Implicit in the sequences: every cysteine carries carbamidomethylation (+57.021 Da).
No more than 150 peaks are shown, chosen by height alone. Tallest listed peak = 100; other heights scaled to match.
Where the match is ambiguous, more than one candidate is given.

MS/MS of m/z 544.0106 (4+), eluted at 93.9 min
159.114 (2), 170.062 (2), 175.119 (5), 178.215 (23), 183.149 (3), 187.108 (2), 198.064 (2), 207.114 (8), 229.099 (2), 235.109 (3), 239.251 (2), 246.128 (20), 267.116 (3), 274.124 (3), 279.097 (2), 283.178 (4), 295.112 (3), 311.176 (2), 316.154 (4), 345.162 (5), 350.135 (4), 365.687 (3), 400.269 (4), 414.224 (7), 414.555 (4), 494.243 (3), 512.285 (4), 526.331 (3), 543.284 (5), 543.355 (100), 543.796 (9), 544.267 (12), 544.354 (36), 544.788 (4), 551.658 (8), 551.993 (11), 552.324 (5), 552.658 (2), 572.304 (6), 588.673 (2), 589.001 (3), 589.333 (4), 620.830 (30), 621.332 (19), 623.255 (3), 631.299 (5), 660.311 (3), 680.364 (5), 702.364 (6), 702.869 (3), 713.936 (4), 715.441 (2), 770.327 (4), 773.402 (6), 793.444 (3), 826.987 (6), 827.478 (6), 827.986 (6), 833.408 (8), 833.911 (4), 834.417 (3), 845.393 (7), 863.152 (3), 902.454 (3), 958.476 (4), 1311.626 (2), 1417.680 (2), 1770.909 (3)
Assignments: 175.119: y1 +R, 494.243: y3 +W[+31.9898]T, 631.299: y4 +H, 316.154: y4 2+, 365.687: y5 2+ +V, 845.393: y6 +D, 958.476: y7 +I, 572.304: y9 2+ +GK, 620.830: y10 2+ +P, 414.224: y10 3+, 702.364: y11 2+ +Y, 833.408: y13 2+ +DF, 274.124: b2 +CL, 345.162: b3 +A, 623.255: b5 +YD, 770.327: b6 +F, 1311.626: b11-NH3, 246.128: a2, 207.114: int AY-CO, 235.109: int AY, 279.097: int YD, 283.178: int PGK, 350.135: int AYD, 414.555: y10 3+ isotope, 621.332: y10 2+ isotope, 702.869: y11 2+ isotope, 833.911: y13 2+ isotope, 834.417: y13 2+ 2nd isotope
Matches: {"CLAYDFYPGKIDVHW[+31.9898]TR": 0.85, "something else": 0.15}
Mods: dioxidation on W15
Calculated monoisotopic mass: 2172.0099 Da
Error: +1.6 ppm
Bonds covered: 13 of 16
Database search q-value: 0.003
Precursor neutral mass: 2172.013 Da
Residues whose order the peaks leave open: C1-L2, G9-K10, W15-T16

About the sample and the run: The sample originates from Macaca mulatta. Sample conditions: material: depleted plasma; health: cortical injury of primary motor cortex; time: 14 days after injury (before second infusion). Enzymatic digestion was performed using trypsin. MS instrument: Orbitrap Fusion Lumos | fragmentation: HCD.